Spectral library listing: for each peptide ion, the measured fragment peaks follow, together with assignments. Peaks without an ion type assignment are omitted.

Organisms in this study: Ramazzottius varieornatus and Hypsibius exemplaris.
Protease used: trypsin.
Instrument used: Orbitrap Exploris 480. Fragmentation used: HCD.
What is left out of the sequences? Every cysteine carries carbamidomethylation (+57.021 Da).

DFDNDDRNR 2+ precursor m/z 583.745
158.09	2	y1-NH3
175.12	18	y1
230.08	2	int DN
235.11	65	a2
263.10	15	b2
272.14	8	y2-NH3
280.65	49	y4²⁺
289.16	9	y2
329.65	2	y5-NH3²⁺
338.16	6	y5²⁺
345.10	2	int DND
386.67	12	y6-NH3²⁺
395.18	81	y6²⁺
428.24	7	y3-NH3
444.19	5	y7-NH3²⁺
445.26	12	y3
452.70	9	y7²⁺
460.13	2	int DNDD
492.17	2	b4
517.22	3	y8-H2O²⁺
517.72	10	y8-NH3²⁺
526.23	100	y8²⁺
543.26	7	y4-NH3
560.29	4	y4
574.74	9	parent-H2O²⁺
575.23	36	parent-NH3²⁺
607.19	3	b5
658.29	8	y5-NH3
722.23	2	b6
772.34	13	y6-NH3
878.33	5	b7
887.36	29	y7-NH3
992.37	6	b8
Chance of being right: 99%

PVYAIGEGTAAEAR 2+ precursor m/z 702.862
169.13	63	a2
175.12	7	y1
185.13	2	int AI
197.13	52	b2
207.11	4	int YA-CO
235.11	8	int YA
246.16	11	y2
263.14	2	int VY
334.18	2	int VYA
348.19	2	int YAI
360.19	39	b3
375.20	2	y3
403.23	9	a4
431.23	50	b4
516.32	3	a5
544.32	5	b5
618.32	3	y6
675.34	19	y7
804.39	14	y8
861.41	100	y9
974.49	44	y10
1045.53	38	y11
1208.59	51	y12
1307.67	5	y13
Chance of being right: 99%

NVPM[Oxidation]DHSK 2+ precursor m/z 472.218
129.10	2	y1-H2O
147.11	1	y1
186.12	100	a2
214.12	15	b2
225.10	1	int HS
234.14	2	y2
245.09	1	int PM[Oxidation]
333.66	7	y6-CH4SO²⁺
353.19	1	y3-H2O
356.66	7	y6-H2O²⁺
360.12	2	int PM[Oxidation]D
365.66	32	y6²⁺
371.20	6	y3
486.23	4	y4
497.18	4	int PM[Oxidation]DH
569.27	1	y5-CH4SO
584.22	4	int PM[Oxidation]DHS
633.26	3	y5
666.32	34	y6-CH4SO
712.31	6	y6-H2O
730.32	66	y6
Chance of being right: 98%